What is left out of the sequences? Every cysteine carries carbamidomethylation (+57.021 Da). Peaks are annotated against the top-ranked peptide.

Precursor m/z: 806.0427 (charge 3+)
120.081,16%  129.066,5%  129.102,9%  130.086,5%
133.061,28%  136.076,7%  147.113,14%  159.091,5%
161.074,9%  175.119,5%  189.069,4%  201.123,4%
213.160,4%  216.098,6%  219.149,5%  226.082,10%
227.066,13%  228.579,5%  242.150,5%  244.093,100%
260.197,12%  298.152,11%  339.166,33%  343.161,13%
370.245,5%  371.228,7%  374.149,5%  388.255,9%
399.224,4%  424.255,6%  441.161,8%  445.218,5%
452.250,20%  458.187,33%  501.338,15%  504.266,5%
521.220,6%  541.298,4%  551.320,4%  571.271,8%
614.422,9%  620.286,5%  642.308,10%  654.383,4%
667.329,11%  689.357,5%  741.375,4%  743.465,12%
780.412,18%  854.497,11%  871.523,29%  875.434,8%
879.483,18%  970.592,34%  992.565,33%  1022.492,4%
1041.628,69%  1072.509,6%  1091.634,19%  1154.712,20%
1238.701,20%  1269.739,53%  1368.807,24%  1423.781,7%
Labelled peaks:
175.119 y1 +R
1022.492 y9
226.082 b2 +[Gln->pyro-Glu]-QN
875.434 y8-H2O
571.271 y10-H2O^2
Top candidate: [Gln->pyro-Glu]-QNSLESELMELHETMASLQSR
Confidence: 0.60
Alternative assignments: nothing close
Precursor neutral mass: 2415.106 Da
Apparently also in the isolation window: DQVDIAVQELLQLK, charge 2, m/z 806.45; its peaks: y1 147.113, b2 244.093, y2 260.197, b3 343.161, y3 388.255, b4 458.187, y4 501.338, y5 614.422, b6 642.308, b7 741.375, y6 743.465, y7 871.523, y8 970.592, y9 1041.628, y10 1154.712, y11 1269.739, y12 1368.807

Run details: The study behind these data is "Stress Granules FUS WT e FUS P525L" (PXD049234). Species sampled: Homo sapiens. The study characterises the protein content of stress granules in a neural human cell model carrying wild-type FUS or the ALS-linked FUS P525L mutant. Stress granules induced by arsenite were immunoprecipitated through GFP-tagged G3BP1, with beads-only controls, in triplicate. Recorded for this sample: material: stress granule immunoprecipitate; genotype: FUS wild type; treatment: anti-GFP pull-down (GFP-G3BP1); stress: sodium arsenite 0.5 mM. Protein digestion was performed with trypsin. Instrument: Orbitrap Exploris 480 (fragmentation by HCD).